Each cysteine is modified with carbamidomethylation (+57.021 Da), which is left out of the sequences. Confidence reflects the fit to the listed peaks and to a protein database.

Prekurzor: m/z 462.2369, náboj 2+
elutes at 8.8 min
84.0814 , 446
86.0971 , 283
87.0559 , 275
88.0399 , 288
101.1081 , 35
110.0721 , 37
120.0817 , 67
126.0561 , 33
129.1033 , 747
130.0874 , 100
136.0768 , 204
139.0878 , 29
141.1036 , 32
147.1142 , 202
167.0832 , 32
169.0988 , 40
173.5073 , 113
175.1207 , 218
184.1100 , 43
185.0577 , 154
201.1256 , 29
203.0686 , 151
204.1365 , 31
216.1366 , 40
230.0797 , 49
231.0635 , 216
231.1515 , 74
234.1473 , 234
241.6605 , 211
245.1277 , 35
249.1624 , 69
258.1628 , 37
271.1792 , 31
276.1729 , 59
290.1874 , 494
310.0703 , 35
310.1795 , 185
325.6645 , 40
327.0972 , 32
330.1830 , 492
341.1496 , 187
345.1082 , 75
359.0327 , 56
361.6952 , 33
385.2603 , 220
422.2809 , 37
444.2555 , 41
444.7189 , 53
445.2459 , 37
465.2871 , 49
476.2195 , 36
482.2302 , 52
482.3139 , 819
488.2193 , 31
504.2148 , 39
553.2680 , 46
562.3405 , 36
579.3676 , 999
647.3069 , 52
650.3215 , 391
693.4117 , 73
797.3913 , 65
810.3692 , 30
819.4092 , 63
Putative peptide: DDNPPPIR
Confidence in the match: 99%
Molecular formula: C39H62N12O14
Error: +9.1 ppm
Intensity explained: 48%
Bonds covered: 5 of 7
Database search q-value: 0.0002
Protein match: Serine/arginine (SR)-type shuttling mRNA binding protein NPL3 (NPL3, Q01560)
Protein positions: 273-280
Taxon: Saccharomyces cerevisiae
Order taken from the database: P6-I7
Fragment assignments: imm L/I = 86.10 | imm N = 87.06 | a1 = 88.04 | y1 = 175.12 | a2 = 203.07 | DN internal = 230.08 | b2 = 231.06 | y4²⁺ = 241.66 | y2-NH3 = 271.18 | y5²⁺ = 290.19 | b3-H2O = 327.10 | b3 = 345.11 | y3 = 385.26 | y4-NH3 = 465.29 | y4 = 482.31 | y5-NH3 = 562.34 | y5 = 579.37 | y6 = 693.41

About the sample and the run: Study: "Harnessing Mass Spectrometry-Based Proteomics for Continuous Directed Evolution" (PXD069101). The sample under study is from Saccharomyces cerevisiae. The sample: method: nano C18 LC, Orbitrap Fusion DDA, label-free. The enzyme used for digestion was trypsin. Fragmentation = HCD.